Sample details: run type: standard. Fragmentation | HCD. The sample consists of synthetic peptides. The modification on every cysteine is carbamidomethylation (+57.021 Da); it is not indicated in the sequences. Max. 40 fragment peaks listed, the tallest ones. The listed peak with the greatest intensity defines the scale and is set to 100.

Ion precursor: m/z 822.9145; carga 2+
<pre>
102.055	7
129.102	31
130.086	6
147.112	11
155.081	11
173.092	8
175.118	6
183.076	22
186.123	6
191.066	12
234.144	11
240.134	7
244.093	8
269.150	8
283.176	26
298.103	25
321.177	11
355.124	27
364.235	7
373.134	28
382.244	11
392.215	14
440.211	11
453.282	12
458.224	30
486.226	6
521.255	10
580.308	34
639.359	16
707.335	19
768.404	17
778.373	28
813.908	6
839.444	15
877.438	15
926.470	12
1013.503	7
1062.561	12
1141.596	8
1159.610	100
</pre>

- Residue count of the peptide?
  The peptide has 16 residues.

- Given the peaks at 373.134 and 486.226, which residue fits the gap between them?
  The peaks are 113.092 apart, matching leucine or isoleucine (L/I) with residue mass 113.084.

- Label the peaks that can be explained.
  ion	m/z
a1	102.055
y1-H2O	129.102
y1-NH3	130.086
y1	147.112
internal PG	155.081
a2	173.092
b2-H2O	183.076
internal GK	186.123
y2	234.144
internal ADG	244.093
internal PGK	283.176
b3-H2O	298.103
y3	321.177
b4-H2O	355.124
b4	373.134
internal PGKV	382.244
y4	392.215
internal PGKVA	453.282
a5	458.224
b5	486.226
y5	521.255
y11²⁺	580.308
internal PGKVAW	639.359
y6	707.335
y7	778.373
parent-H2O²⁺	813.908
y8	877.438
y10	1062.561
y11-H2O	1141.596
y11	1159.610

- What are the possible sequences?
  EADGIPGKVAWEASSK
Est. probability: 99%
Alternative assignments: n/a

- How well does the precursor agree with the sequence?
  Referenced to the computed m/z of 822.9150, the error is -0.6 ppm.

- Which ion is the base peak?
  m/z 1159.610 is identified as y11, representing the last 11 residues (PGKVAWEASSK), charge 1+.

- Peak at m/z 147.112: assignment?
  The signal at m/z 147.112 corresponds to y1, namely the last residue (K), charge 1+.